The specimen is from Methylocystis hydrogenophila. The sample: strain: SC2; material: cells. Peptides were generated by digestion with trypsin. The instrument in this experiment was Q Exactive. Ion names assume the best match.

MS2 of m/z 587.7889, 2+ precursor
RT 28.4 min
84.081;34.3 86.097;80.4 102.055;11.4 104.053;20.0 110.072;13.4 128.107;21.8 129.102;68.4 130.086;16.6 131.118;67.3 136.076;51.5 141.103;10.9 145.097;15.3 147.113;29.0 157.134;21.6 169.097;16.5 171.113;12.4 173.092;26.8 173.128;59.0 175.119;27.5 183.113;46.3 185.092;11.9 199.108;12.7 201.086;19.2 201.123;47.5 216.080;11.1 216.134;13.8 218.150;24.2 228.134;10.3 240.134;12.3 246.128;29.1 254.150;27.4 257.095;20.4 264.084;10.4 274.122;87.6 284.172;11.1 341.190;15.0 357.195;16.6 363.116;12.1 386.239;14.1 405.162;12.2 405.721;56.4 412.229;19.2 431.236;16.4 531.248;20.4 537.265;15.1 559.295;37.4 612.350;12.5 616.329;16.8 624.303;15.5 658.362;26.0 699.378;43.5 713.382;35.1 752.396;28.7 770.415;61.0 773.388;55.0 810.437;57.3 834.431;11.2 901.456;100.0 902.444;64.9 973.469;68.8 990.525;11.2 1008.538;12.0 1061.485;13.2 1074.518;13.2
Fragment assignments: imm. K-NH3 (84.081), imm. L/I (86.097), imm. M (104.053), imm. H (110.072), y1-H2O (129.102), y1-NH3 (130.086), y1 (147.113), VAG internal (228.134), a2 (246.128), b2 (274.122), y2 (284.172), y3 (341.190), C[Carbamidomethyl]MA internal (363.116), b3 (405.162), y4 (412.229), y10++ (531.248), y6 (612.350), y7 (699.378), y8 (770.415), y9 (901.456), y10 (1061.485)
Peptide call: LC[Carbamidomethyl]MASTVAGHK (very high, 99%)
Modified residues: carbamidomethylation on C2
Molecular formula: C48H83N15O15S2
Theoretical neutral mass: 1173.5634 Da
Explained intensity: 38%
Bonds covered: 9 of 10
Residues whose order the peaks leave open: T6-V7